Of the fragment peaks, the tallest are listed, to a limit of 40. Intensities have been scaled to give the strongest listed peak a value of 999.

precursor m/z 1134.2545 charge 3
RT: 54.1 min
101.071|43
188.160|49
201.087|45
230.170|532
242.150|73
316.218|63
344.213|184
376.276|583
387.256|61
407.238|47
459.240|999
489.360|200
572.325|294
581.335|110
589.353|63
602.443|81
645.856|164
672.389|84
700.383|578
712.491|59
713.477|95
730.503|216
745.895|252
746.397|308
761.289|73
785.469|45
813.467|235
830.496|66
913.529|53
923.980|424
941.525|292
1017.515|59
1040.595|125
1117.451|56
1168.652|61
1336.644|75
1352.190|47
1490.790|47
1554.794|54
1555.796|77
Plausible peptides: {"[TMT6plex]-NDLQLQVQAEADGLADAEERC[Carbamidomethyl]DQLIK[TMT6plex]": "very strong, 99%"}
Elemental formula: C137[13C]8H240N38[15N]2O51S; Calculated mass: 3399.7346 Da; Precursor mass error: +2.1 ppm; Matched intensity: 91%; Protein: Myosin-4 (Myh4, Q5SX39); Taxon: Mus musculus; Precursor neutral mass: 3399.742 Da; Order not shown by the fragments: A9-D12, G13-D16, A17-E18, R20-D22
Assignments:
m/z 459.24: b2
m/z 376.28: y1
m/z 700.38: b4
m/z 230.17: cleaved tag
m/z 923.98: y14++
m/z 746.40: y10++ isotope
m/z 572.33: b3
m/z 941.53: b6
m/z 745.90: y10++
m/z 813.47: b5
m/z 730.50: y4
m/z 489.36: y2
m/z 344.21: b1
m/z 645.86: y8++
m/z 1040.60: b7
m/z 581.34: y7++
m/z 713.48: y4-NH3
m/z 672.39: a4
m/z 602.44: y3
m/z 1555.80: b12 isotope
m/z 242.15: LQ internal
m/z 316.22: a1
m/z 1168.65: b8
m/z 712.49: y4-H2O
m/z 1554.79: b12
m/z 913.53: a6
m/z 1490.79: y10
m/z 201.09: AE internal
m/z 785.47: a5
m/z 101.07: imm Q

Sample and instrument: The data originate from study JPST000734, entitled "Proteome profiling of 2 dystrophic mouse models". This sample is of Mus musculus origin. Recorded for this sample: strain: C57BL/6 background; material: tibialis anterior muscle; health: mixed: healthy and Duchenne muscular dystrophy models; multiplexed genotypes: wild type, mdx, mdx52 (3 mice each); fraction: IEF fraction 09. Digestion: trypsin. Mass spectrometer Q Exactive, fragmentation HCD.